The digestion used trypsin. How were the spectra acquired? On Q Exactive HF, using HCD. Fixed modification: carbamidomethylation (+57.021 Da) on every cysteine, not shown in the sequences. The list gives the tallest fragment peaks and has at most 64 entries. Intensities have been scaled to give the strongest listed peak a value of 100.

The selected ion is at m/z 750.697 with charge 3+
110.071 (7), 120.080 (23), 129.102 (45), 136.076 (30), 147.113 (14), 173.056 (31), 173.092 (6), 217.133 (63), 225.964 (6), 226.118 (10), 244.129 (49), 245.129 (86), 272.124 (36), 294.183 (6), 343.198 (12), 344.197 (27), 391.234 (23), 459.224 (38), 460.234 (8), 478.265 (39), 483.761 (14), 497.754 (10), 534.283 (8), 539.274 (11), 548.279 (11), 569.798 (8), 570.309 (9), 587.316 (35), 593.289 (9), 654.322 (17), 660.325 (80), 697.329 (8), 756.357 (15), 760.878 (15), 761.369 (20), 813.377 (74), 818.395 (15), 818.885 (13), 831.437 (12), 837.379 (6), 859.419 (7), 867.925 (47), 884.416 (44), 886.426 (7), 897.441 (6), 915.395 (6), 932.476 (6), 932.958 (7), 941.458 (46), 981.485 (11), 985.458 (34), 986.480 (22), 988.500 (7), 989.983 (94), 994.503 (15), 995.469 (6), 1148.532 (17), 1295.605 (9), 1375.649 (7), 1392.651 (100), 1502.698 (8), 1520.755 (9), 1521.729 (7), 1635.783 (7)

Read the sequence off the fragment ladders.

With m/z 750.697 and charge 3+, the precursor has a neutral mass of 2249.069 Da.

Reading from the C-terminal end, the y series starts at water plus a proton (19.018):
y1 147.113: +128.095 = K
y2 294.183: +147.070 = F
y3 391.234: +97.051 = P
y4 478.265: +87.031 = S
y5 593.289: +115.024 = D
y6 756.357: +163.068 = Y
y7 813.377: +57.020 = G
y8 884.416: +71.039 = A
y9 985.458: +101.042 = T
y10 1148.532: +163.074 = Y
y11 1295.605: +147.073 = F
y12 1392.651: +97.046 = P
y13 1520.755: +128.104 = K
y14 1635.783: +115.028 = D
Last y -> MH+ (whole peptide): 614.29 = a gap, left open

b series (read from the N-terminus; start 1.007, a proton):
b2 173.056: +172.049 = possibly D + G
b3 272.124: +99.068 = V

Across the two ladders, b 272.124 to the complement of y 1635.783: 343.18 = a gap, left open

Reading, N- to C-terminus: <172.049>V<343.18>DKPFYTAGYDSPFK (unresolved stretches are given as masses).

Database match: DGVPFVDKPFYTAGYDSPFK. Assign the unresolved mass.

172.049 Da is DG, whose residues add up to 172.048.
343.18 Da is PFV, whose residues add up to 343.190.
Its calculated mass is 2249.068 Da, and the precursor gives 2249.069.

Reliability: 99%
Interpreted peaks: 120.080 F immonium; 129.102 y1-18; 136.076 Y immonium; 147.113 y1; 173.056 b2; 173.092 int TA; 217.133 int PF-28; 244.129 a3; 245.129 int PF; 272.124 b3; 294.183 y2; 343.198 int VDK; 344.197 int VPF; 391.234 y3; 459.224 int PFVD; 478.265 y4; 587.316 int PFVDK; 593.289 y5; 660.325 y17^3; 756.357 y6; 760.878 y13^2; 813.377 y7; 818.395 y14^2; 859.419 y15-17^2; 867.925 y15^2; 884.416 y8; 932.958 y16-17^2; 941.458 y16^2; 981.485 y17-17^2; 985.458 y9; 989.983 y17^2; 1148.532 y10; 1295.605 y11; 1392.651 y12; 1520.755 y13; 1635.783 y14